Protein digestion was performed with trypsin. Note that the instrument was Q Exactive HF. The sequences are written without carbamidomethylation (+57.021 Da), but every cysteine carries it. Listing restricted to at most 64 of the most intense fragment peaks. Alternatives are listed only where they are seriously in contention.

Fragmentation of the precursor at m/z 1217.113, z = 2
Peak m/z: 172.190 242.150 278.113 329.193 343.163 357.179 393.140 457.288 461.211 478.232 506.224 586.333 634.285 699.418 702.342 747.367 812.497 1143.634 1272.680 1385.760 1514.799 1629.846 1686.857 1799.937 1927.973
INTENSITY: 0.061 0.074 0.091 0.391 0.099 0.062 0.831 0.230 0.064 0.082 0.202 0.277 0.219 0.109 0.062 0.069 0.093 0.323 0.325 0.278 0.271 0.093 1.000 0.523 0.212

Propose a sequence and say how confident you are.
YNDIQIGDEIETTELIEKPRG
Match probability: 0.99

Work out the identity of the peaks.
  242.150 int IQ
  278.113 b2
  329.193 y3
  343.163 int NDI
  357.179 int DIQ
  393.140 b3
  457.288 y4
  478.232 a4
  506.224 b4
  586.333 y5
  634.285 b5
  699.418 y6
  747.367 b6
  812.497 y7
  1143.634 y10
  1272.680 y11
  1385.760 y12
  1514.799 y13
  1629.846 y14
  1686.857 y15
  1799.937 y16

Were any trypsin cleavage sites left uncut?
1, located after R20.

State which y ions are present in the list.
y3, y4, y5, y6, y7, y10, y11, y12, y13, y14, y15 and y16.

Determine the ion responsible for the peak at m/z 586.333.
The peak at m/z 586.333 is y5: the last 5 residues (EKPRG), charge 1+.